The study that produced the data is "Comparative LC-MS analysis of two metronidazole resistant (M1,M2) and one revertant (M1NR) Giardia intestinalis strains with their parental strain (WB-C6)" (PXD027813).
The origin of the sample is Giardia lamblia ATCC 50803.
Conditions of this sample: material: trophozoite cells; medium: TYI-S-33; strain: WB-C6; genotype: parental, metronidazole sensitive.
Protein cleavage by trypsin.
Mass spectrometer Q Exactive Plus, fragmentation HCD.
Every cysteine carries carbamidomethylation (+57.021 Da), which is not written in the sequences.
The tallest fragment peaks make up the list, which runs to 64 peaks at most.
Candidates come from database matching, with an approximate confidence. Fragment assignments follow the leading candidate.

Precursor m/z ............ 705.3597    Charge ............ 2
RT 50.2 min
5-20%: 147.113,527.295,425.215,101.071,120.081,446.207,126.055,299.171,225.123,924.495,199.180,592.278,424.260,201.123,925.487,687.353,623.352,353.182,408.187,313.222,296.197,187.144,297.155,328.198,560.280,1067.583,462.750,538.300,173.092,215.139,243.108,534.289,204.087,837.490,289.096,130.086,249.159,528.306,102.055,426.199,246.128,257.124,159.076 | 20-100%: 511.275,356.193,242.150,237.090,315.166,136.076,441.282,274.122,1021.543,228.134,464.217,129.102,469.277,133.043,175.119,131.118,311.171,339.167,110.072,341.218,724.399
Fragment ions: 464.217 -> b4-NH3+; 175.119 -> y1+; 101.071 -> imm. Q; 225.123 -> b2+; 592.278 -> b5-NH3+; 353.182 -> b3+; 560.280 -> y4+; 102.055 -> imm. E
Sequence: [-17.0265]-QLQQQQLEQQR (confidence 0.90)
Mods: cyclisation to pyroglutamate on the N-terminus
Formula: C58H96N20O21
Calculated mass: 1408.7059 Da
Mass error: -0.7 ppm
Backbone bonds with an ion: 4 of 10
Protein: Outer dynein arm-docking complex subunit 2 (GL50803_00114462, A8BVD1)
Protein's organism: Giardia intestinalis
Order not fixed by the main ion series: Q1-L2, Q4-L7, E8-Q10